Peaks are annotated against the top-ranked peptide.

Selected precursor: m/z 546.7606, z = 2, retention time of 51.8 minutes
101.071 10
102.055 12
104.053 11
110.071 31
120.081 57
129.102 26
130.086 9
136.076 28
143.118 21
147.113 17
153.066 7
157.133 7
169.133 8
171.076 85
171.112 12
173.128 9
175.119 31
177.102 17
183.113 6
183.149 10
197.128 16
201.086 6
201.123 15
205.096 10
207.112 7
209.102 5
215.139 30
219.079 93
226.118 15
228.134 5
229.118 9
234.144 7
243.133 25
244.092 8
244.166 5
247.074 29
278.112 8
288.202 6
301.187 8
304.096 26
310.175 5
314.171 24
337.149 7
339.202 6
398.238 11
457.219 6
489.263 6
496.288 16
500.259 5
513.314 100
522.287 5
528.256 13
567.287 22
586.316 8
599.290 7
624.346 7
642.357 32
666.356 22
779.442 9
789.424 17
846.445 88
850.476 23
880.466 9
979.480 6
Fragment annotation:
| m/z | ion |
|---|---|
| 175.119 | y1 |
| 288.202 | y2 |
| 513.314 | y4 |
| 642.357 | y5 |
| 789.424 | y6 |
| 846.445 | y7 |
| 247.074 | b2 |
| 304.096 | b3 |
| 496.288 | y4-17 |
| 624.346 | y5-18 |
| 219.079 | a2 |
| 177.102 | internal GF-28 |
| 205.096 | internal GF |
| 226.118 | internal PQ |
| 339.202 | internal PQI |
| 101.071 | Imm-Q |
| 102.055 | Imm-E |
| 104.053 | Imm-M |
| 120.081 | Imm-F |
Peptide call: DMGFEPQIR (prob. 99%)
Formula: C47H73N13O15S | Mass error: -0.3 ppm | Matched intensity: 48% | Cleavages seen: 6 of 8 | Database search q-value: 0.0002 | Neutral mass: 1091.507 Da | Specificity: one end was not made by the enzyme

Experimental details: Derived from Drosophila melanogaster. Peptides were produced with trypsin as the protease. Run on Q Exactive, fragmented with HCD.